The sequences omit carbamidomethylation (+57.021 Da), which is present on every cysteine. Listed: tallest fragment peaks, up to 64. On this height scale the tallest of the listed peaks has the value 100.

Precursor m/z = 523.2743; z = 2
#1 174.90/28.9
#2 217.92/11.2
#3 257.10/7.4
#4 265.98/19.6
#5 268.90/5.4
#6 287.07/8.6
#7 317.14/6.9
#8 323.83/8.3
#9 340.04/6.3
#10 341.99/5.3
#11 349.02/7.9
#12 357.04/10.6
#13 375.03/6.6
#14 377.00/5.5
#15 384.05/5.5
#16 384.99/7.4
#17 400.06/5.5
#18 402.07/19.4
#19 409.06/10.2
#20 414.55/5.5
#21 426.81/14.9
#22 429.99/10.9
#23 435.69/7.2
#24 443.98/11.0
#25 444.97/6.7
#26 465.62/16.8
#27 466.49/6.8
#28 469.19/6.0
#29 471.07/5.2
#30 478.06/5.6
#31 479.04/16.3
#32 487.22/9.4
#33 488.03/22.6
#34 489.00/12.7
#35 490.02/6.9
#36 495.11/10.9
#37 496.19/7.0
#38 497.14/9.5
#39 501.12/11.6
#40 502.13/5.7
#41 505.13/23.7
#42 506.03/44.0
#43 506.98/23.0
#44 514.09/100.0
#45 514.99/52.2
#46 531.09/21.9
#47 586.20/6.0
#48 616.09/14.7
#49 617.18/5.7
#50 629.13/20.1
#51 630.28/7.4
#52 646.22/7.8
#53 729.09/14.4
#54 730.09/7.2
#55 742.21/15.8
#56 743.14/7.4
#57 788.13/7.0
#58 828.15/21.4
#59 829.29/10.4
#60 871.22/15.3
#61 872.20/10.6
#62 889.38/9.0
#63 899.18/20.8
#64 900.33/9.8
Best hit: ASQLDEARR
Conf.: 0.98
Alternative assignments: none
PTMs: none
Formula: C41H72N16O16
Backbone bonds with an ion: 5 of 8
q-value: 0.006
Source protein: 4-hydroxy-3-methylbut-2-en-1-yl diphosphate synthase (flavodoxin) (ispG, P62622)
Residues: 356-364
Residues whose order the peaks leave open: A1-Q3, A7-R8
Matched peaks: 514.09 [parent-H2O(2+)], 174.90 [y1], 531.09 [y4], 629.13 [y5-NH3], 265.98 [y4(2+)], 402.07 [y3], 742.21 [y6-NH3], 871.22 [b8], 616.09 [a6], 872.20 [b8 M+1], 497.14 [b5-H2O], 287.07 [b3], 646.22 [y5], 743.14 [y6-NH3 M+1], 384.99 [y3-NH3], 630.28 [y5-NH3 M+1], 400.06 [b4], 384.05 [y3-H2O], 268.90 [b3-H2O]

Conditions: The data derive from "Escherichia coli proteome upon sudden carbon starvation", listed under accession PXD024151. Species: Escherichia coli. The study compares the proteome of Escherichia coli in exponential growth in LB with cells that were suddenly shifted to carbon-free M9 salts for 4 hours. Each condition has two biological replicates, analysed label-free. Proteolysis was carried out with trypsin. Instrument used: LTQ Orbitrap Elite. Fragmentation used: CID. Fragment tolerance: 0.5 m/z.